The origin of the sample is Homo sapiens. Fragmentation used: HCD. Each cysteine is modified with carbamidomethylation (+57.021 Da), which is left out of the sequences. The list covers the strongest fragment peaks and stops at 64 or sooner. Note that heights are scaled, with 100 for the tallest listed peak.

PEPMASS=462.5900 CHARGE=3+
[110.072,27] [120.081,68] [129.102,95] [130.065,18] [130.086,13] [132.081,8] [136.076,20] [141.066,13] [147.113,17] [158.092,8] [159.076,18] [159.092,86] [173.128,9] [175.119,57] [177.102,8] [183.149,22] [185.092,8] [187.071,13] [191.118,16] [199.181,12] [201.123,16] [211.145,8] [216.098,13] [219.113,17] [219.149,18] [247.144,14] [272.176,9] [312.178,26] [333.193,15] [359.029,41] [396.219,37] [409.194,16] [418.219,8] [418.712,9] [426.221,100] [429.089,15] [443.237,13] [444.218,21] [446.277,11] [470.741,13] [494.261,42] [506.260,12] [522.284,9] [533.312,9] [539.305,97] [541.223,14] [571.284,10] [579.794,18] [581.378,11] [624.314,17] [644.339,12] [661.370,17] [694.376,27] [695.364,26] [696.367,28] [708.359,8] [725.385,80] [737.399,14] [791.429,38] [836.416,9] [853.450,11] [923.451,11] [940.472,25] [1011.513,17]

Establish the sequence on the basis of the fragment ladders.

The precursor is at m/z 462.5900, its charge is 3+, and its neutral mass is 1384.748 Da.

y ions read from the C-terminal end; the starting point is water plus a proton (19.018):
y1 175.119: +156.101 = R
y2 312.178: +137.059 = H
y3 426.221: +114.043 = N
y4 539.305: +113.084 = L/I
y5 725.385: +186.080 = W
y6 853.450: +128.065 = Q
y7 940.472: +87.022 = S
y8 1011.513: +71.041 = A
What is left from the last y ion to MH+: 374.24 = a gap that this step does not resolve

Stepping through the b ions from the N-terminus, beginning from a proton (1.007):
b ion 446.277: +445.270 = a gap that this step does not resolve
b ion 533.312: +87.035 = S
b ion 661.370: +128.058 = Q

So far the sequence reads [374.24]ASQWLNHR, with masses in place of the unread parts. L = Leu or Ile.

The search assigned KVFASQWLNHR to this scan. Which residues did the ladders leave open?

KVF accounts for the 374.24 gap (calc. 374.232).
Its calculated mass is 1384.736 Da, and the precursor gives 1384.748.

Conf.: 90%
Peak identities:
110.072: immonium H
120.081: immonium F
141.066: int. AS-H2O
158.092: y1-NH3
159.076: int. AS
159.092: immonium W
175.119: y1
191.118: int. FA-CO
211.145: b2-NH3
216.098: int. SQ
219.113: int. FA
219.149: int. VF-CO
247.144: int. VF
312.178: y2
409.194: y3-NH3
418.712: y6-NH3++
426.221: y3
446.277: b4
470.741: y7++
506.260: y8++
522.284: y4-NH3
533.312: b5
539.305: y4
571.284: y9-NH3++
579.794: y9++
644.339: b6-NH3
661.370: b6
708.359: y5-NH3
725.385: y5
836.416: y6-NH3
853.450: y6
923.451: y7-NH3
940.472: y7
1011.513: y8